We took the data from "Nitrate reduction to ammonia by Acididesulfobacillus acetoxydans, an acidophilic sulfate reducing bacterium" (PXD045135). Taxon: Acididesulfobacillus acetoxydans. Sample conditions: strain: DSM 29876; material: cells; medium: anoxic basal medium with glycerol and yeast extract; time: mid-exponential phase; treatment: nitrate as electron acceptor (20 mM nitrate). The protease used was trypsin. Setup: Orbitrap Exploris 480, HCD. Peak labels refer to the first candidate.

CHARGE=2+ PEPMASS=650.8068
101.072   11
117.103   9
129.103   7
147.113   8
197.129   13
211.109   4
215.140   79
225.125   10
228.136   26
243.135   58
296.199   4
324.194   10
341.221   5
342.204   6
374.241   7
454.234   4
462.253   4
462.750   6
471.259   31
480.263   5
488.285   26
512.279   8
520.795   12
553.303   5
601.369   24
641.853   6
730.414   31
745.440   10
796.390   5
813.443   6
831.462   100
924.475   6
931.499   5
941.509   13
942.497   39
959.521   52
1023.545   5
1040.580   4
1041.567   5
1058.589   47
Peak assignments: {"imm(Q)": 101.072}
Shortlist:
- EYPYQLSGGMR 60%
Observed mass: 1299.599 Da
Probable second peptide in the scan: EIVQTEINNLK (2+), giving y1 147.113, b2 243.135, b3 342.204, y3 374.241, y4 488.285, y5 601.369, y6 730.414, y7 831.462, y8 959.521, y9 1058.589